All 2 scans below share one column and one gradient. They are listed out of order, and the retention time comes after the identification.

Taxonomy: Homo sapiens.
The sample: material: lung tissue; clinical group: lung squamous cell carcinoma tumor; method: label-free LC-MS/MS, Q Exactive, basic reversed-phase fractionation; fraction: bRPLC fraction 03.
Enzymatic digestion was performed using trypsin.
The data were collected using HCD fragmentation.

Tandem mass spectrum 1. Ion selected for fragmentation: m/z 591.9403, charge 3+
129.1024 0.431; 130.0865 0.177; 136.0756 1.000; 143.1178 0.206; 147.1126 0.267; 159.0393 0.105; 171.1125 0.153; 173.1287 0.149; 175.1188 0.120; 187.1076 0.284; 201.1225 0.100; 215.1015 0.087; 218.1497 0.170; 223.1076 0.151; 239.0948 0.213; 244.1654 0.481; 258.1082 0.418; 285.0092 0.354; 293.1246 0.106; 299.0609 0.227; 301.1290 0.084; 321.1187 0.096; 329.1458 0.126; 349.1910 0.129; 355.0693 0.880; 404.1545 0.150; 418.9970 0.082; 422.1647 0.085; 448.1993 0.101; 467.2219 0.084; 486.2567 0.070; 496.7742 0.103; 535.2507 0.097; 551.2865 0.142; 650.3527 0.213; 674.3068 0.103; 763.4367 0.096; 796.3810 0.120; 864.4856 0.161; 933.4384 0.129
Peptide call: [Carbamyl]-DVAVSYYHFYHMAK
Confidence in the match: near certain, 99%
Annotation: 129.1024 (y(1)-H2O); 130.0865 (y(1)-NH3); 136.0756 (Y immonium); 147.1126 (y(1)); 159.0393 (b(1)); 201.1225 (y(2)-NH3); 218.1497 (y(2)); 258.1082 (b(2)); 329.1458 (b(3)); 349.1910 (y(3)); 448.1993 (int YHF); 467.2219 (y(7)²⁺); 796.3810 (y(6)); 933.4384 (y(7))
tR = 37.2 min

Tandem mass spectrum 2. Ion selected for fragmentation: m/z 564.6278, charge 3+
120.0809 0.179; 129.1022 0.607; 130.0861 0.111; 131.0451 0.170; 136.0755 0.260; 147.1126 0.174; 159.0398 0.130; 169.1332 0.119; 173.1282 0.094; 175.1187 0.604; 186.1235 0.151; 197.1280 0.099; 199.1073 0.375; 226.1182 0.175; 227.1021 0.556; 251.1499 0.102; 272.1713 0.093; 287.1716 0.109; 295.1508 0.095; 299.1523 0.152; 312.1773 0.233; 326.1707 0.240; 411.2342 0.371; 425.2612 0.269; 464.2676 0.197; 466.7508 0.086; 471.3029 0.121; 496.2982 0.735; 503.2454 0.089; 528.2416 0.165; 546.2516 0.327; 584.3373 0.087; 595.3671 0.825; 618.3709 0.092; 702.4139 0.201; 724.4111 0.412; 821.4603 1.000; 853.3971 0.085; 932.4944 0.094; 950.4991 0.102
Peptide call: [Carbamyl]-DTGKTPVEPEVAIHR
Confidence in the match: near certain, 99%
Annotation: 131.0451 (a(1)); 159.0398 (b(1)); 169.1332 (int PV-CO); 175.1187 (y(1)); 186.1235 (int GK); 197.1280 (int PV); 199.1073 (int TP); 227.1021 (int EP); 251.1499 (int IH); 287.1716 (int TGK); 295.1508 (y(2)-NH3); 312.1773 (y(2)); 326.1707 (int PVE); 411.2342 (y(7)²⁺); 425.2612 (y(3)); 466.7508 (y(8)-H2O²⁺); 496.2982 (y(4)); 528.2416 (b(5)-H2O); 546.2516 (b(5)); 595.3671 (y(5)); 724.4111 (y(6)); 821.4603 (y(7)); 853.3971 (b(8)-H2O); 932.4944 (y(8)-H2O); 950.4991 (y(8))
tR = 19.1 min